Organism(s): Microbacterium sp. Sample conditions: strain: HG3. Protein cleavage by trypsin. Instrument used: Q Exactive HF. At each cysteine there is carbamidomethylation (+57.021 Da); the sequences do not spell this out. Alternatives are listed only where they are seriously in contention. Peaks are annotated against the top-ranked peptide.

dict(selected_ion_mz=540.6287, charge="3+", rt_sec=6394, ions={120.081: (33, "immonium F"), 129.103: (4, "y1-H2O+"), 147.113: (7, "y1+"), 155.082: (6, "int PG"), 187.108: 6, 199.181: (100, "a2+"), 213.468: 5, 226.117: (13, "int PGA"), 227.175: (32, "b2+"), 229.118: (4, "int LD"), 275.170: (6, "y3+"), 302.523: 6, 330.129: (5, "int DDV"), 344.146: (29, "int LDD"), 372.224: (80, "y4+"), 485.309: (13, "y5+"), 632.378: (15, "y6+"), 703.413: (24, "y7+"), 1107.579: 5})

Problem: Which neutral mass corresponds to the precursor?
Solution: Subtract 1.00728 from the m/z and multiply the result by 3: 1618.864 Da.

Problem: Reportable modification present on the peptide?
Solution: Yes, list oxidation on M8.

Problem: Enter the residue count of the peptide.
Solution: It contains 15 residues.

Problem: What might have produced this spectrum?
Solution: LILDDVTM(ox)AFLPGAK
How sure: confident

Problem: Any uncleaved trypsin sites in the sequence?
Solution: None present.

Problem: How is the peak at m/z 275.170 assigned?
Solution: For m/z 275.170, the assignment is y3+: the last 3 residues (GAK), charge 1+.

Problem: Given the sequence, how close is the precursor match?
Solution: The deviation from the calculated m/z of 540.6286 is +0.1 ppm.

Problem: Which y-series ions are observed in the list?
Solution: y1, y3, y4, y5, y6 and y7.